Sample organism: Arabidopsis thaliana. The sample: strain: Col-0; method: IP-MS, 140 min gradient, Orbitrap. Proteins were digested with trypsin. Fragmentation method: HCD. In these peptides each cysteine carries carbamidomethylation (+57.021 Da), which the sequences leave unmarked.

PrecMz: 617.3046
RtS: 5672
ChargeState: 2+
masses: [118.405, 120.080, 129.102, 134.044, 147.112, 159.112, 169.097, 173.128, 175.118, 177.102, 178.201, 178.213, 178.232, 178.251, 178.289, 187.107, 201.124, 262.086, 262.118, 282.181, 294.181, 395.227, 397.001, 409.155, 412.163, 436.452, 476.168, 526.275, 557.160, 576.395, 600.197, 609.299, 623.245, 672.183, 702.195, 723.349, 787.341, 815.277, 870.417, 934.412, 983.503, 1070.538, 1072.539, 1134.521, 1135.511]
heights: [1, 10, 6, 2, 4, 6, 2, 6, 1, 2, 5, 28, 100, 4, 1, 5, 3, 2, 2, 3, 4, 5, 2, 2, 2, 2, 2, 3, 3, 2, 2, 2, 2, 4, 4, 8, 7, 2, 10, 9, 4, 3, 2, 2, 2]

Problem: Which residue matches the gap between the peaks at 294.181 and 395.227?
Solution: Between the peaks lies a gap of 101.046, matching threonine (T), for which the residue mass is 101.048.

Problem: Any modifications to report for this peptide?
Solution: Yes, it has oxidation on M6.

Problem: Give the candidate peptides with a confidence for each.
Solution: {"VSLFNM(+15.99)MTFK": "85%", "VSLFNMM(+15.99)TFK": "15%"}
Too few site-determining ions to place the modification firmly.

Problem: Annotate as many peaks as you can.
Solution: 870.417 = y7-CH4SO | 120.080 = immonium F | 934.412 = y7 | 723.349 = y6-CH4SO | 787.341 = y6 | 159.112 = a2 | 129.102 = y1-H2O | 187.107 = b2 | 395.227 = y3 | 983.503 = y8-CH4SO | 147.112 = y1 | 294.181 = y2 | 526.275 = y4 | 282.181 = b3-H2O | 609.299 = y5-CH4SO | 1134.521 = y9 | 409.155 = int. FNM(+15.99) | 169.097 = b2-H2O

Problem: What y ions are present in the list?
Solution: y1, y2, y3, y4, y6, y7 and y9.

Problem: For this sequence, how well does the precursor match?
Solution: The calculated value is m/z 617.3040, and the resulting error is +1.0 ppm.